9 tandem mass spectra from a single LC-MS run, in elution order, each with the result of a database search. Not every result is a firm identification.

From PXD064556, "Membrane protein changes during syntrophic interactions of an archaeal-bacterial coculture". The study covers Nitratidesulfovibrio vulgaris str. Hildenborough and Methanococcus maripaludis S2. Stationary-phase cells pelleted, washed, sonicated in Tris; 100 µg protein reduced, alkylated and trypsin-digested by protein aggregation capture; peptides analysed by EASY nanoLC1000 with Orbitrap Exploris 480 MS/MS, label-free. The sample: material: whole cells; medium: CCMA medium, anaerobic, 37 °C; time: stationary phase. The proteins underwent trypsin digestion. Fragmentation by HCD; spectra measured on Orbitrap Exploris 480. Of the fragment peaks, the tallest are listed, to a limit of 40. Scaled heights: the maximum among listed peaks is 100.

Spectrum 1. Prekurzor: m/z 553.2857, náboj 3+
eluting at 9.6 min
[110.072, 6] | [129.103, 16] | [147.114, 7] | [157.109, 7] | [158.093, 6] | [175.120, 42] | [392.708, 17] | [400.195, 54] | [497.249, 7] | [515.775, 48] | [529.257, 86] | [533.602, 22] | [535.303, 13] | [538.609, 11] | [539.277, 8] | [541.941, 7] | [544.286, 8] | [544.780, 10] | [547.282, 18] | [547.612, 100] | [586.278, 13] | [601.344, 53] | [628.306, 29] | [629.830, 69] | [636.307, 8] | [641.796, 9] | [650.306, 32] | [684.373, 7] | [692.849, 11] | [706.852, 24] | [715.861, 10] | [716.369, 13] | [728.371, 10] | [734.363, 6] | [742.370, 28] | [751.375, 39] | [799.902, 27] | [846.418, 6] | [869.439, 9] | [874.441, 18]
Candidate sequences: {"RAGDIDRGTDNQLAR": "99%"}
Modifications: none | Monoisotopic mass: 1656.8292 Da | Precursor error: +3.7 ppm | Observed mass: 1656.835 Da
Matched peaks: parent-NH3 3+ 547.612 | b10 2+ 529.257 | y11 2+ 629.830 | b4 400.195 | y5 601.344 | y9 2+ 515.775 | y1 175.120 | y14 2+ 751.375 | b12 2+ 650.306 | b6 628.306 | b14 2+ 742.370 | b13 2+ 706.852 | parent-H2O 3+ 547.282 | y8 874.441 | b7 2+ 392.708 | b11 2+ 586.278 | y6 716.369 | y13 2+ 715.861 | b12-NH3 2+ 641.796 | y1-H2O 157.109 | y1-NH3 158.093

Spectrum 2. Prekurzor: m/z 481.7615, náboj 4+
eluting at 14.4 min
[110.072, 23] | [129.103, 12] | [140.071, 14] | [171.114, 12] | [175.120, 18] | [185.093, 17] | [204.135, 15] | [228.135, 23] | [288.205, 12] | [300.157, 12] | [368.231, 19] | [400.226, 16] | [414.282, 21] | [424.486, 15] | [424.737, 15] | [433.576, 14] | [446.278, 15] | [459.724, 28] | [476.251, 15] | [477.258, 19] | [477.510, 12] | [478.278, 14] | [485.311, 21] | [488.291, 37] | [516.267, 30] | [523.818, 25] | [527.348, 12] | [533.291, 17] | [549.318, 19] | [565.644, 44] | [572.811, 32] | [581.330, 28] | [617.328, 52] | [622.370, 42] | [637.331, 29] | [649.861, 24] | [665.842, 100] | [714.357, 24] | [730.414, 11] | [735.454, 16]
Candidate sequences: {"QTPDALHDAPLHTPVRR": "99%"}
Modifications: none | Monoisotopic mass: 1923.0075 Da | Precursor error: +4.9 ppm | Observed mass: 1923.017 Da
Matched peaks: y15 3+ 565.644 | y10 2+ 581.330 | y9 2+ 523.818 | y11 2+ 649.861 | immonium H 110.072 | parent-H2O 4+ 477.258 | y1 175.120 | y14 3+ 533.291 | y15 4+ M+1 424.737 | y15 4+ 424.486 | y11 3+ 433.576 | parent-H2O 4+ M+1 477.510 | y4 527.348 | DAL internal 300.157
Further peaks fit a co-eluting peptide: AGVLHAPLGK (2+, m/z 481.80): y2 204.135 | b3 228.135 | b5 478.278 | y5 485.311 | b6 549.318 | y6 622.370 | y7 735.454

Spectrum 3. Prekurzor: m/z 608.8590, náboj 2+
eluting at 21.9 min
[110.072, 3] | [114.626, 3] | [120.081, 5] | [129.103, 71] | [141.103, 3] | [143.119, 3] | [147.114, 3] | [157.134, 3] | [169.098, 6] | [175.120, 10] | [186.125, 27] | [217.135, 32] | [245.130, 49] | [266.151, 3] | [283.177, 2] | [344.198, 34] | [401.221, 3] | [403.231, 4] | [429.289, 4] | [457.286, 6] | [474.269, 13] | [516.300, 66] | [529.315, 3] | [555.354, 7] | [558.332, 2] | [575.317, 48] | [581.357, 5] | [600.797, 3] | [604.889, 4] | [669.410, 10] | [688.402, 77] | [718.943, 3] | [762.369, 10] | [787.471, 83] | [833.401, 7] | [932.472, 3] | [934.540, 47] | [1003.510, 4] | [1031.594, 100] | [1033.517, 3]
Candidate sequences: {"GKPFVITAVER": "99%"}
Modifications: none | Monoisotopic mass: 1215.6976 Da | Precursor error: +4.8 ppm | Observed mass: 1215.703 Da
Matched peaks: y9 1031.594 | y7 787.471 | y6 688.402 | y9 2+ 516.300 | PF internal 245.130 | y5 575.317 | y8 934.540 | PFV internal 344.198 | PF-CO internal 217.135 | b2 186.125 | y4 474.269 | y1 175.120 | b2-NH3 169.098 | b9 2+ 457.286 | immonium F 120.081 | y3 403.231 | b5 529.315 | b3-NH3 266.151 | b3 283.177 | PFVIT internal 558.332
Further peaks fit a co-eluting peptide: QSAVAPEMMVR (2+, m/z 609.81): y6 762.369 | y7 833.401 | y8 932.472 | y9 1003.510

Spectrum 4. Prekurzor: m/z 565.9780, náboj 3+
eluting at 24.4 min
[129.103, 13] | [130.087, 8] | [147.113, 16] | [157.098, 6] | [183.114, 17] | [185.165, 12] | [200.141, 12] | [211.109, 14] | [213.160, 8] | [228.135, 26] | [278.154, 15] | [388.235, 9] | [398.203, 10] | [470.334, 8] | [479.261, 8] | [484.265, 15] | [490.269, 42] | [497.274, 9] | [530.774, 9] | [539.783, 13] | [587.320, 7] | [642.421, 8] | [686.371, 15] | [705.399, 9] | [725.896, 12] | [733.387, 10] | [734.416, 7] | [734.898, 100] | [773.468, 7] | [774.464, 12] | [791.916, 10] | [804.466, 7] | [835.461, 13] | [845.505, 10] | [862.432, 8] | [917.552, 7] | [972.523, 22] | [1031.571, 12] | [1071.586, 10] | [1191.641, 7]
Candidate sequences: {"INPGDKVHTLETIMK": "99%"}
Modifications: none | Monoisotopic mass: 1694.9025 Da | Precursor error: +5.7 ppm | Observed mass: 1694.912 Da
Matched peaks: y13 2+ 734.898 | y13 3+ 490.269 | b2 228.135 | y8 972.523 | y1 147.113 | y2 278.154 | y12 2+ 686.371 | b2-NH3 211.109 | y1-H2O 129.103 | y7 835.461 | y13-H2O 2+ 725.896 | a2 200.141 | PGDK internal 398.203 | y9 1071.586 | y14 2+ 791.916 | PGDKV internal 497.274 | y1-NH3 130.087 | y6 734.416

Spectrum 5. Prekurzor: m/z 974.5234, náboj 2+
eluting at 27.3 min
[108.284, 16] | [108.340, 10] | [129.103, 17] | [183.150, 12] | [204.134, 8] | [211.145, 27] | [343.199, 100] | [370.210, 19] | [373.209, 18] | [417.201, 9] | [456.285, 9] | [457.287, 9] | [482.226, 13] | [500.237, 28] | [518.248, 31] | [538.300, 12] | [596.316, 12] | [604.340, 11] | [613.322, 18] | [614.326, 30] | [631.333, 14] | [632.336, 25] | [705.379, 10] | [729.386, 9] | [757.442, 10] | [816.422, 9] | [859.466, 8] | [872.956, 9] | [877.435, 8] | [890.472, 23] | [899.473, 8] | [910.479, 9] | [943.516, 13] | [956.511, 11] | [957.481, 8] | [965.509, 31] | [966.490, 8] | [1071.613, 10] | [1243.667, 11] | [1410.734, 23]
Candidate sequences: {"YRIPNIWKGDAESTIGK": "90%"}
Modifications: none | Monoisotopic mass: 1947.0214 Da | Precursor error: +5.6 ppm | Observed mass: 1947.032 Da
Matched peaks: parent-H2O 2+ 965.509 | b10-H2O 2+ 613.322 | y1-H2O 129.103 | b7 943.516 | b10 1243.667 | y7 705.379 | b8 1071.613 | b6 757.442 | b14 2+ 816.422 | b15 2+ 872.956 | y2 204.134 | y9 877.435

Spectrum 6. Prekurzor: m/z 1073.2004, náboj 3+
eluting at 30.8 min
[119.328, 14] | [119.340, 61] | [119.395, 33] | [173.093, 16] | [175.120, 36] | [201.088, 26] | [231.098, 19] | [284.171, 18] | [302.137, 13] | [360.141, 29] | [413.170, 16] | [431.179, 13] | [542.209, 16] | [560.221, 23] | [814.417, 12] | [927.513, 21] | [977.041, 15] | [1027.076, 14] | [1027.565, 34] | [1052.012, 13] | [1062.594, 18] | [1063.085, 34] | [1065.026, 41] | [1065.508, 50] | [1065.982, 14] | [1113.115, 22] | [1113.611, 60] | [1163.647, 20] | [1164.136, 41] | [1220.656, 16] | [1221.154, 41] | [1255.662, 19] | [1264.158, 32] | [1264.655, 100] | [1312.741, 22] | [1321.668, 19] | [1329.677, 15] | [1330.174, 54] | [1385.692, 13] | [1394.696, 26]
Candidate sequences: {"AETEEMSNTTATVNVAANAPFSVDRLTLHK": "90%"}
Modifications: none | Monoisotopic mass: 3216.5721 Da | Precursor error: +2.3 ppm | Observed mass: 3216.579 Da
Matched peaks: y23 2+ M+1 1221.154 | y24 2+ 1264.158 | ETE internal 360.141 | b2 201.088 | b5 560.221 | y21 2+ 1113.115 | y11 1312.741 | y22 2+ 1163.647 | y24-NH3 2+ 1255.662 | y2 284.171 | y20 2+ 1062.594 | b5-H2O 542.209 | b4-H2O 413.170 | a2 173.093 | y23 2+ 1220.656 | y25 2+ 1329.677 | y19 2+ 1027.076 | b3 302.137 | y26-NH3 2+ 1385.692 | b4 431.179

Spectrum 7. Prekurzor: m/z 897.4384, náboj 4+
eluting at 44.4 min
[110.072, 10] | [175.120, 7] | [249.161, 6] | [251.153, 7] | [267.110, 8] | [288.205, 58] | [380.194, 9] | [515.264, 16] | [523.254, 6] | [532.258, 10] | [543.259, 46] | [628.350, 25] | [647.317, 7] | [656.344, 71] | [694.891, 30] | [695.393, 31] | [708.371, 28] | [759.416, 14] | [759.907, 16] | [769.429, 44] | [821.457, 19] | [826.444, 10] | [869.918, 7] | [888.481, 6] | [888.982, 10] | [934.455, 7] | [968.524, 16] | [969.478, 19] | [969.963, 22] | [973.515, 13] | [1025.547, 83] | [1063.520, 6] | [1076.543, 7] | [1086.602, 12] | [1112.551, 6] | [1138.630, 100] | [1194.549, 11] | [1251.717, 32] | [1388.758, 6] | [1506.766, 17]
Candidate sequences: {"AFRETLEDTMVAATLAQAGDYEGAKQILDESDK": "60%"}
Observed mass: 3585.724 Da
Matched peaks: y18 2+ 969.478 | b10 1194.549 | b9 2+ 532.258 | y20 2+ 1076.543 | b11 2+ 647.317 | y16 2+ 869.918 | b9-H2O 2+ 523.254 | b9 1063.520
Further peaks fit a co-eluting peptide: YLEHILGFIGFTDIR (2+, m/z 897.49): y1 175.120 | y2 288.205 | b4 543.259 | b5 656.344 | y6 708.371 | b6 769.429 | y7 821.457 | y8 968.524 | y9 1025.547 | b9 1086.602 | y10 1138.630 | y11 1251.717

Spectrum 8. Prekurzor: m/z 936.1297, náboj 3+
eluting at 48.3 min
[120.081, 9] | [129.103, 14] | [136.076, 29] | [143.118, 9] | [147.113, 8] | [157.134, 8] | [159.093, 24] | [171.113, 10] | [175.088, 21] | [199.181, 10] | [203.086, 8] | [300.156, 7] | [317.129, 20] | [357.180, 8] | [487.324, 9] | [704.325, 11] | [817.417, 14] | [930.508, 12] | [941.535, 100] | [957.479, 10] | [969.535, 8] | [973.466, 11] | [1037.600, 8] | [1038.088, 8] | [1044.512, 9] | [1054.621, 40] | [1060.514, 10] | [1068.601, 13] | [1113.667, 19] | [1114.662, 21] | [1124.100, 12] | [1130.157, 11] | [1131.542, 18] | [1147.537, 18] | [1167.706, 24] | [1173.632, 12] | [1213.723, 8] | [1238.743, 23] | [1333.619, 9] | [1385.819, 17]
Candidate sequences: {"ILTALVNDEVLEYWSSGSTTM[+15.9949]YGLK": "90%"}
Modifications: oxidation on M21 | Monoisotopic mass: 2805.3783 Da | Precursor error: -3.9 ppm | Observed mass: 2805.367 Da
Matched peaks: immonium Y 136.076 | immonium W 159.093 | y11 1147.537 | y1-H2O 129.103 | b10 1068.601 | y9 973.466 | y10 1060.514 | a2 199.181 | y12 1333.619 | y1 147.113 | b9 969.535
Further peaks fit a co-eluting peptide: GLEGEFALLPLEDGGLLK (2+, m/z 936.02): b2 171.113 | b3 300.156 | b4 357.180 | y5 487.324 | b7 704.325 | b8 817.417 | y9 941.535 | y10 1054.621 | y11 1167.706 | y12 1238.743 | y13 1385.819

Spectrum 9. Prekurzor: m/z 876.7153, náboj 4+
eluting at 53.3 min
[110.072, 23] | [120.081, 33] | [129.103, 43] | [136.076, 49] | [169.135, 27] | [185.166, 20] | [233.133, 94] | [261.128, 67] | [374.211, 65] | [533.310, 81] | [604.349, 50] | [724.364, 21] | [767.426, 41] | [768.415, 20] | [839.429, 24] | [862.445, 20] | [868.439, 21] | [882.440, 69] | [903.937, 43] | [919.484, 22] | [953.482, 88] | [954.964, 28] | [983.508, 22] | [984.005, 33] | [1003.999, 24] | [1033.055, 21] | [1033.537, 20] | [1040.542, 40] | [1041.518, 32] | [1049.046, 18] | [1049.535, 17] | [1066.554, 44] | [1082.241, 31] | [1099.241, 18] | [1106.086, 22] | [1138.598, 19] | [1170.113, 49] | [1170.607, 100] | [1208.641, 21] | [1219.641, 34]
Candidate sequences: {"M[+15.9949]LLSATTSIHDLVTSHPYLIEVLADYAPAFAK": "90%"}
Modifications: oxidation on M1 | Monoisotopic mass: 3502.8058 Da | Precursor error: +7.5 ppm | Observed mass: 3502.832 Da
Matched peaks: b21 2+ M+1 1170.607 | a2 233.133 | y9 953.482 | y5 533.310 | y8 882.440 | b2 261.128 | b3 374.211 | y6 604.349 | b21 2+ 1170.113 | immonium Y 136.076 | y10 1066.554 | y1-H2O 129.103 | b22 2+ 1219.641 | immonium F 120.081 | b18-H2O 2+ M+1 984.005 | immonium H 110.072 | b18-H2O 2+ 983.508 | y22-NH3 2+ 1208.641 | b16 2+ 862.445 | b19 2+ 1049.046 | y10-NH3 1049.535